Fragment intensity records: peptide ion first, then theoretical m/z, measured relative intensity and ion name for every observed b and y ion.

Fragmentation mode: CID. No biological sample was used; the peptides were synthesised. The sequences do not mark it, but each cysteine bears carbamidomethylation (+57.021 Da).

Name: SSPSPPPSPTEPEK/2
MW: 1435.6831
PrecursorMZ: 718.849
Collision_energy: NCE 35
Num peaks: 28
272.124 1 b_3
276.155 1 y_2
359.156 6 b_4
373.208 5 y_3
394.195 1 y_7++
442.722 1 y_8++
456.209 2 b_5
491.248 2 y_9++
502.251 1 y_4
539.774 94 y_10++
553.262 1 b_6
583.290 1 y_11++
603.298 1 y_5
631.817 100 y_12++
675.333 1 y_13++
700.351 4 y_6
737.346 2 b_8
787.383 1 y_7
834.399 1 b_9
884.436 3 y_8
935.447 1 b_10
981.489 10 y_9
1064.490 6 b_11
1078.542 32 y_10
1161.542 1 b_12
1165.573 3 y_11
1262.626 1 y_12
1290.585 1 b_13

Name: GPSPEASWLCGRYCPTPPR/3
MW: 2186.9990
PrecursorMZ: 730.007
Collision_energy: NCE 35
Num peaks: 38
242.114 6 b_3
272.172 1 y_2
284.166 1 y_5++
339.166 2 b_4
364.181 1 y_6++
369.224 2 y_3
445.713 1 y_7++
468.209 2 b_5
470.272 2 y_4
523.764 2 y_8++
539.246 4 b_6
552.274 11 y_9++
567.325 10 y_5
626.278 2 b_7
632.290 14 y_10++
649.801 88 b_12++
688.832 17 y_11++
731.333 1 b_13++
781.871 16 y_12++
811.348 5 b_14++
812.357 3 b_8
825.387 28 y_13++
859.874 1 b_15++
860.906 36 y_14++
890.419 3 y_7
910.398 2 b_16++
925.427 12 y_15++
925.441 12 b_9
958.925 1 b_17++
973.954 100 y_16++
1007.451 1 b_18++
1017.470 41 y_17++
1046.520 1 y_8
1085.472 1 b_10
1103.542 1 y_9
1142.494 1 b_11
1263.572 1 y_10
1298.595 1 b_12

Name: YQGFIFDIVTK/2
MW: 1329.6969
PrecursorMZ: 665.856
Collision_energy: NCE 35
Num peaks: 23
248.160 2 y_2
288.174 2 y_5++
292.129 21 b_2
347.229 4 y_3
349.151 5 b_3
361.708 1 y_6++
418.250 1 y_7++
460.313 5 y_4
496.219 8 b_4
520.295 2 y_9++
575.340 59 y_5
584.324 5 y_10++
609.303 39 b_5
722.408 100 y_6
756.372 30 b_6
835.492 34 y_7
871.398 10 b_7
982.561 11 y_8
984.483 4 b_8
1039.582 98 y_9
1083.551 4 b_9
1167.641 3 y_10
1184.599 11 b_10

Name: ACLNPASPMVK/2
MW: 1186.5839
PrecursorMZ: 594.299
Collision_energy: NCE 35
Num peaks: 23
232.075 21 b_2
246.181 1 y_2
281.157 1 y_5++
345.159 15 b_3
365.202 2 y_7++
377.222 1 y_3
422.223 1 y_8++
459.202 34 b_4
474.274 29 y_4
478.765 2 y_9++
556.255 2 b_5
558.781 6 y_10++
561.307 12 y_5
627.292 5 b_6
632.344 3 y_6
714.324 12 b_7
729.396 100 y_7
811.377 1 b_8
843.439 49 y_8
942.417 2 b_9
956.523 35 y_9
1041.486 12 b_10
1116.554 1 y_10

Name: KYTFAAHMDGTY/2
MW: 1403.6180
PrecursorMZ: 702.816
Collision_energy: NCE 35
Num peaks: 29
283.129 3 y_2
292.166 8 b_2
340.150 3 y_3
362.142 1 y_6++
393.213 6 b_3
410.211 3 b_7++
455.177 5 y_4
475.731 4 b_8++
506.713 3 y_9++
533.245 24 b_9++
540.282 6 b_4
557.237 2 y_10++
561.755 17 b_10++
586.218 17 y_5
611.319 30 b_5
612.279 100 b_11++
638.769 4 y_11++
682.356 23 b_6
723.277 34 y_6
794.314 60 y_7
819.415 27 b_7
865.351 13 y_8
950.455 20 b_8
1012.419 20 y_9
1065.482 19 b_9
1113.467 27 y_10
1122.504 4 b_10
1223.551 4 b_11
1276.530 31 y_11

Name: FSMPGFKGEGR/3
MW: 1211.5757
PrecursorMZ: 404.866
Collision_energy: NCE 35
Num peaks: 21
175.119 1 y_1
181.095 1 y_3++
209.606 1 y_4++
232.140 3 y_2
235.108 12 b_2
273.653 1 y_5++
347.188 1 y_6++
361.183 1 y_3
366.148 2 b_3
418.204 3 y_4
424.225 70 y_8++
463.201 1 b_4
489.745 100 y_9++
519.739 1 b_10++
520.222 1 b_5
533.261 53 y_10++
546.299 1 y_5
667.291 1 b_6
693.368 1 y_6
750.389 1 y_7
847.442 1 y_8

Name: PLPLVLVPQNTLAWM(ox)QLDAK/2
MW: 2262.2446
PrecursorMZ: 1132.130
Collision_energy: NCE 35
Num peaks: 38
333.177 1 y_3
421.281 2 b_4
446.261 1 y_4
520.349 6 b_5
574.320 1 y_5
596.805 1 y_10++
633.433 16 b_6
717.856 1 y_12++
721.355 2 y_6
732.502 23 b_7
766.382 1 y_13++
815.917 1 y_14++
829.555 1 b_8
872.459 1 y_15++
907.434 3 y_7
921.993 1 y_16++
957.613 1 b_9
978.471 4 y_8
978.535 4 y_17++
1027.061 9 y_18++
1071.656 1 b_10
1083.603 1 y_19++
1091.555 2 y_9
1172.704 1 b_11
1192.603 1 y_10
1285.788 2 b_12
1306.646 1 y_11
1356.825 2 b_13
1434.705 1 y_12
1531.757 100 y_13
1542.904 2 b_14
1630.826 11 y_14
1689.940 1 b_15
1743.910 7 y_15
1817.998 1 b_16
1842.978 1 y_16
1931.082 1 b_17
1956.062 1 y_17

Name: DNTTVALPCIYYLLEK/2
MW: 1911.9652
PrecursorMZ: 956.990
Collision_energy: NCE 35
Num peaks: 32
276.155 1 y_2
331.125 1 b_3
389.239 1 y_3
432.173 1 b_4
502.324 1 y_4
531.241 3 b_5
551.286 1 y_8++
599.812 1 y_9++
602.278 4 b_6
656.354 1 y_10++
665.387 2 y_5
691.873 1 y_11++
715.362 13 b_7
791.931 1 y_13++
812.415 1 b_8
828.450 2 y_6
842.455 1 y_14++
899.476 1 y_15++
941.534 1 y_7
972.445 1 b_9
1085.530 1 b_10
1101.565 1 y_8
1198.618 100 y_9
1248.593 1 b_11
1311.702 19 y_10
1382.739 29 y_11
1411.656 1 b_12
1481.807 4 y_12
1524.740 1 b_13
1582.855 1 y_13
1637.824 1 b_14
1766.867 1 b_15

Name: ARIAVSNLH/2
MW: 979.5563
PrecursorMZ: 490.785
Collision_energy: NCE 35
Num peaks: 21
156.077 34 y_1
228.146 3 b_2
256.171 1 b_5++
269.161 7 y_2
285.156 1 y_5++
299.687 1 b_6++
341.230 1 b_3
356.709 1 b_7++
377.216 1 y_7++
383.204 2 y_3
412.267 4 b_4
413.251 3 b_8++
455.267 1 y_8++
470.236 8 y_4
511.335 13 b_5
569.304 3 y_5
598.367 4 b_6
640.341 3 y_6
712.410 27 b_7
753.425 5 y_7
825.494 100 b_8